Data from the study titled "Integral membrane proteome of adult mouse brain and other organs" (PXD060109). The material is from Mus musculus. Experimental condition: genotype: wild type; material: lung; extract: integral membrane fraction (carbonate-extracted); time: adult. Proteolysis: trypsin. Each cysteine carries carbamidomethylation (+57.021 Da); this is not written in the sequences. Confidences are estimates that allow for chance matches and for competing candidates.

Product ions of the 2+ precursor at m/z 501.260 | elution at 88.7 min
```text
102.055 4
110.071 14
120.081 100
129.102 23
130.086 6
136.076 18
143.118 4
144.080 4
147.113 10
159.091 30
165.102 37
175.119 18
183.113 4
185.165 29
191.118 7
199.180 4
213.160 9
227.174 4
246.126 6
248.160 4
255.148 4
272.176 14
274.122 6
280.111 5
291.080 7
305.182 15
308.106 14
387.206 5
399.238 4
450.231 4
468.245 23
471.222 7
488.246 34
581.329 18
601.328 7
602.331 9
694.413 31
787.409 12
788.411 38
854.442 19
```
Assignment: FCLLYGTK [0.99]
Elemental formula: C47H72N10O12S
Calculated monoisotopic mass: 1000.5052 Da
Matched intensity: 52%
Cleavages seen: 7 of 7
Taxon: Mus musculus
Order not shown by the fragments: none
Explained peaks:
mz,ion
120.081,F immonium
129.102,y1-H2O+
130.086,y1-NH3+
136.076,Y immonium
147.113,y1+
199.180,int(LL-CO)
227.174,int(LL)
246.126,int(CL-CO)
248.160,y2+
274.122,int(CL)
280.111,a2+
305.182,y3+
308.106,b2+
387.206,int(CLL)
450.231,y4-H2O+
468.245,y4+
581.329,y5+
694.413,y6+
854.442,y7+
Likely interfering peptide: LVWIPSER, 2+, precursor 500.28. Ions: y1+ 175.119, b2+ 213.160, b3+ 399.238, y4+ 488.246, y5+ 601.328, y6+ 787.409